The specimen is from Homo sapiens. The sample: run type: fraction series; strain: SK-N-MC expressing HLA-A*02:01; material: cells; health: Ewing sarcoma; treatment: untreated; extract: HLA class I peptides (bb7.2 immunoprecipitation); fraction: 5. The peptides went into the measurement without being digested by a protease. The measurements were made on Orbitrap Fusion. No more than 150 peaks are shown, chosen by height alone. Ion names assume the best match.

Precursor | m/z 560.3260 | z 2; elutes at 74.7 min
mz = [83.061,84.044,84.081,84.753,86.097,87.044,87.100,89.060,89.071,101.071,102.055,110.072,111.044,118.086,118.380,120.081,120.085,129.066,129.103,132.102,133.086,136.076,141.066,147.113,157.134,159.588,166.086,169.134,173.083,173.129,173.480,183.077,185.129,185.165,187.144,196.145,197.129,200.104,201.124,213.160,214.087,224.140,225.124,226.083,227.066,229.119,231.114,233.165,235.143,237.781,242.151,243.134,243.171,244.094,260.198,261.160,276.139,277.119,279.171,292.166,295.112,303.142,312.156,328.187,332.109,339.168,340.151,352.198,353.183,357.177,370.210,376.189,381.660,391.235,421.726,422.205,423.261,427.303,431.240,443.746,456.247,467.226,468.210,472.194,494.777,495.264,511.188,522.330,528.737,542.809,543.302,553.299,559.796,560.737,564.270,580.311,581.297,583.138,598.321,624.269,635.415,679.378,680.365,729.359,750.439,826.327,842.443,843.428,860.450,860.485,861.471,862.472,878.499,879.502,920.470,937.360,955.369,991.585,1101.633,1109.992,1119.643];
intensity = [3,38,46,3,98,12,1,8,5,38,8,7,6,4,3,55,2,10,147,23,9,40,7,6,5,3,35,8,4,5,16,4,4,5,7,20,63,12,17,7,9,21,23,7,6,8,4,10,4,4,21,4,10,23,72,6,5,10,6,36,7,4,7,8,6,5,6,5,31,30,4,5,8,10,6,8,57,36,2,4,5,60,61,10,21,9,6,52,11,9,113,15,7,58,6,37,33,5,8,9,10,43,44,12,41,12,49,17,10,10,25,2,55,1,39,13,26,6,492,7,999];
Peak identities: 132.10 -> y1; 260.20 -> y2; 423.26 -> y3; 522.33 -> y4; 635.42 -> y5; 750.44 -> y6; 878.50 -> y7; 991.59 -> y8; 242.15 -> b2; 370.21 -> b3; 598.32 -> b5; 860.45 -> b7; 494.78 -> b8^2+; 243.17 -> y2-17; 860.49 -> y7-18; 861.47 -> y7-17; 431.24 -> y7-17^2+; 224.14 -> b2-18; 225.12 -> b2-17; 352.20 -> b3-18; 353.18 -> b3-17; 467.23 -> b4-18; 468.21 -> b4-17; 580.31 -> b5-18; 581.30 -> b5-17; 679.38 -> b6-18; 680.37 -> b6-17; 842.44 -> b7-18; 843.43 -> b7-17; 101.07 -> a1; 1119.64 -> p; 328.19 -> internal DIV; 357.18 -> internal LQD; 391.24 -> internal VYK; 456.25 -> internal QDIV; 84.04 -> imm. Q-17; 84.08 -> imm. K-17; 86.10 -> imm. L/I; 136.08 -> imm. Y; 87.10 -> imm. L/I iso1; 862.47 -> y7-17 iso1; 879.50 -> y7 iso1
Top hit: QLQDIVYKL, 0.99
PTMs: none
Chemical formula: C52H86N12O15
Intensity explained: 57%
Backbone bonds with an ion: 8 of 8
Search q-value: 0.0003
Taxon: Homo sapiens
Neutral mass: 1118.637 Da
Order not fixed by the main ion series: none
Further peaks fit a co-eluting peptide: FM(+15.99)SEISDEF (2+), giving 166.09 -> y1; 295.11 -> b2; 511.19 -> b4; 624.27 -> b5; 826.33 -> b7; 955.37 -> b8